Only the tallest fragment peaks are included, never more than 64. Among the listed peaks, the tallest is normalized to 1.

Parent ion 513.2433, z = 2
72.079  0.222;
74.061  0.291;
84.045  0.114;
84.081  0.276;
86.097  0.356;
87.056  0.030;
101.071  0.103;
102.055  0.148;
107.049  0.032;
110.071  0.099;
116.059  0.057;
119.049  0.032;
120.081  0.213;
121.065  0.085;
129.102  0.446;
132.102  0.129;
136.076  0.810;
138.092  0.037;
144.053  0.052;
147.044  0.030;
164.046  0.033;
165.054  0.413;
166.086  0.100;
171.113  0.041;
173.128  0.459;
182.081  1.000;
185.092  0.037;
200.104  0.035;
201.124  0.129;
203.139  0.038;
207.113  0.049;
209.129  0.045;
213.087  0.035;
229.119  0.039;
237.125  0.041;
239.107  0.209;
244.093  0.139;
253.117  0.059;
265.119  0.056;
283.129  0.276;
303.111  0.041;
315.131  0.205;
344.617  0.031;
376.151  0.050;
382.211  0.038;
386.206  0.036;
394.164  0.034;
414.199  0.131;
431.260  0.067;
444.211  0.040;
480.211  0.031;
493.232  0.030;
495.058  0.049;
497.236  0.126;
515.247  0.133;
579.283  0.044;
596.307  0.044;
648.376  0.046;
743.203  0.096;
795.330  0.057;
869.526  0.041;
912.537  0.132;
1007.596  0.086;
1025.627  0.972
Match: TVDQAVETY - firm
Mods: none; Precursor mass error: +0.7 ppm; Backbone bonds with an ion: 5 of 8; Protein: Clustered mitochondria protein homolog (CLUH, O75153); Position in protein: 914-922; Taxon: Homo sapiens
Annotation:
y1 182.081
immonium Y 136.076
a2 173.128
a1 74.061
y2 283.129
immonium V 72.079
int(DQA) 315.131
immonium E 102.055
b5 515.247
int(VDQA) 414.199
b2 201.124
b5-H2O 497.236
immonium E-H2O 84.045
immonium Q 101.071
y2-H2O 265.119
b6-H2O 596.307
b4 444.211
y3-H2O 394.164
y4-H2O 493.232

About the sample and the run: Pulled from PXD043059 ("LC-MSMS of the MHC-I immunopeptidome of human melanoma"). Material from Homo sapiens was analysed. The sample: extract: MHC class I immunoprecipitated peptides. Was there a digestion step? No, the peptides were measured without protease treatment. The mass spectrometer used for acquisition was orbitrap.